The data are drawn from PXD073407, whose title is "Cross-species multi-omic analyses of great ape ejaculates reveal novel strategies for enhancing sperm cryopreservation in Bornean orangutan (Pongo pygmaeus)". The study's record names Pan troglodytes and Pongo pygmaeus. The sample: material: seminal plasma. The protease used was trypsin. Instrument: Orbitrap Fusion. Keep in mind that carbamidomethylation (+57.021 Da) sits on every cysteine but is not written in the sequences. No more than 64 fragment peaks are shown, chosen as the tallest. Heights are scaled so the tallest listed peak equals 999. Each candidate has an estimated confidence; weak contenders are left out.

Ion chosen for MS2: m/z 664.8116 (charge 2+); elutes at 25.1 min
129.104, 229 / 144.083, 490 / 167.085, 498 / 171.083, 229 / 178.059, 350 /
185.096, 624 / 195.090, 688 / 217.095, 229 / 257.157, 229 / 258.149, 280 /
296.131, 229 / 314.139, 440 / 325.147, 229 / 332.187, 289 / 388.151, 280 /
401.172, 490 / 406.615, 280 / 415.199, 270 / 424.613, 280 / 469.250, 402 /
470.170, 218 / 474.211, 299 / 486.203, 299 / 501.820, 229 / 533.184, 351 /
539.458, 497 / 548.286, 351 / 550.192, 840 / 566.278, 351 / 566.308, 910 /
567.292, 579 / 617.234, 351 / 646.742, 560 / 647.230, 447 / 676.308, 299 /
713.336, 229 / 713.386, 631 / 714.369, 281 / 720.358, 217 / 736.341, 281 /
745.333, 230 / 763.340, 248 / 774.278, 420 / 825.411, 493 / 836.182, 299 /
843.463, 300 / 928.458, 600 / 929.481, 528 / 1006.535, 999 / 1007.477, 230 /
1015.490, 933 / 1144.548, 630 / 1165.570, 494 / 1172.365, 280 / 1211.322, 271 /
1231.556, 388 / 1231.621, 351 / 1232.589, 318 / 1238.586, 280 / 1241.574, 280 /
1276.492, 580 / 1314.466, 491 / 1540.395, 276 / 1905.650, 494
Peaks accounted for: y(3) +GQK (332.19) | y(4) +H (469.25) | y(5) +P (566.31) | y(6) +F (713.39) | y(8) +SQ (928.46) | y(9) +S (1015.49) | y(10) +E (1144.55) | y(11) +S (1231.56) | b(2) +PS (185.10) | b(3) +E (314.14) | b(4) +S (401.17) | b(7) +SQF (763.34) | y(1)-H2O (129.10) | y(2)-NH3 (258.15) | b(2)-H2O (167.09) | b(3)-H2O (296.13) | b(7)-H2O (745.33)
Interpretation: PSESSQFPHGQK - near certain, 99%
Molecular formula: C57H85N17O20; Mass error: -5.3 ppm; Matched intensity: 31%; Backbone bonds with an ion: 8 of 11; Measured neutral mass: 1327.609 Da